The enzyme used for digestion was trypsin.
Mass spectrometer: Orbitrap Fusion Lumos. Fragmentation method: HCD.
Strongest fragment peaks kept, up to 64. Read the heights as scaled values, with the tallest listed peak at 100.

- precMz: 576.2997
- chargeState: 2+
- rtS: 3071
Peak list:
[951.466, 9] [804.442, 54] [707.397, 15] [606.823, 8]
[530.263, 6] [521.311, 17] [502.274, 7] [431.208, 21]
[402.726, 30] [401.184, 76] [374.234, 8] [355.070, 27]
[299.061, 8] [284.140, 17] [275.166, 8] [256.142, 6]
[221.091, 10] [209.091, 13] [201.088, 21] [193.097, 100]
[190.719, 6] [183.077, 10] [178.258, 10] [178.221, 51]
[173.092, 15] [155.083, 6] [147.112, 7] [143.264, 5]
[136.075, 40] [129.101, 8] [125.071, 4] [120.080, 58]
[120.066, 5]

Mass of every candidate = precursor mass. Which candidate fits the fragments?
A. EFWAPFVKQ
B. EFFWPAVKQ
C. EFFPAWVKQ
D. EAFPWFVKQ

Which one? D, EAFPWFVKQ.

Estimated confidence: 0.99
Fragment ions:
m/z 275.166: y(2)
m/z 374.234: y(3)
m/z 521.311: y(4)
m/z 707.397: y(5)
m/z 804.442: y(6)
m/z 402.726: y(6) 2+
m/z 201.088: b(2)
m/z 183.077: b(2)-H2O
m/z 173.092: a(2)
m/z 431.208: internal FPW
m/z 120.080: immonium F